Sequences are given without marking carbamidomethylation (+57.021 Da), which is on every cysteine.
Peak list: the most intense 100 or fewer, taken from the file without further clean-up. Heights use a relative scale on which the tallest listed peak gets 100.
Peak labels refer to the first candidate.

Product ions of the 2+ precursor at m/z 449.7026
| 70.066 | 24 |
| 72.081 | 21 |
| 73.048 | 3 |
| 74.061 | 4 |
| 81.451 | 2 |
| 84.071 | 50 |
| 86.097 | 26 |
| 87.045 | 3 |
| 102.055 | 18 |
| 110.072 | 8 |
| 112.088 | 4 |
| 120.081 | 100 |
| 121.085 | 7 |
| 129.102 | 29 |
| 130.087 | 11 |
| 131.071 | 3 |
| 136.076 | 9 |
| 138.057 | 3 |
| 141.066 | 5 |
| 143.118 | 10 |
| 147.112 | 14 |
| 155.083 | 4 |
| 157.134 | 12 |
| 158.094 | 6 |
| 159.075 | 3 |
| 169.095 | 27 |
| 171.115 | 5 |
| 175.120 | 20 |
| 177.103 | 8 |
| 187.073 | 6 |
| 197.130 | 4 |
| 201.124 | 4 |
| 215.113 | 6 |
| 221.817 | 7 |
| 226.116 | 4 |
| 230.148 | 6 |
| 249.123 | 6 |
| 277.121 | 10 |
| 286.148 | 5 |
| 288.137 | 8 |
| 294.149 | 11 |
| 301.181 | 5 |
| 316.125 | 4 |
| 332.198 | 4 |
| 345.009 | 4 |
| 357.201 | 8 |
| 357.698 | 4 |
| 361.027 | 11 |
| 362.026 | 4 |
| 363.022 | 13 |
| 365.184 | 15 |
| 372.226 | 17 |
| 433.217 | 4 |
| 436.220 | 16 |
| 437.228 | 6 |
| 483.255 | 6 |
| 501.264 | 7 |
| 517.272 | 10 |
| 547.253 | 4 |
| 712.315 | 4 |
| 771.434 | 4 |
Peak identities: y1 (147.112); y2 (294.149); y3 (365.184); y4 (436.220); b2 (187.073); y1-H2O (129.102); y1-NH3 (130.087); y2-CH4SO (230.148); y2-NH3 (277.121); y4-CH4SO (372.226); y5-CH4SO (501.264); y5-H2O (547.253); b3-H2O (316.125); a1 (102.055); a2 (159.075); Imm-F (120.081); Imm-F M+1 (121.085)
Hits: {"EGFEAAM[Oxidation]K": "99%"}
Molecular formula: C38H59N9O14S; Mass error: +0.5 ppm; Explained intensity: 42%; Cleavages seen: 5 of 7; Source protein: Alanine--tRNA ligase (alaS, Q04JW5); Organism: Streptococcus pneumoniae; Order not fixed by the main ion series: E1-G2, F3-E4

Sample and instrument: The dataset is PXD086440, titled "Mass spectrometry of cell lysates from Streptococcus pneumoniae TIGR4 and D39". Organisms in this study: Streptococcus pneumoniae TIGR4 and Streptococcus pneumoniae D39. Recorded for this sample: strain: TIGR4; genotype: wild type; material: cell lysate; extract: size-exclusion fractions 4-5, >10 kDa, SDS-PAGE band. Digest: trypsin. The mass spectrometer was Q Exactive HF.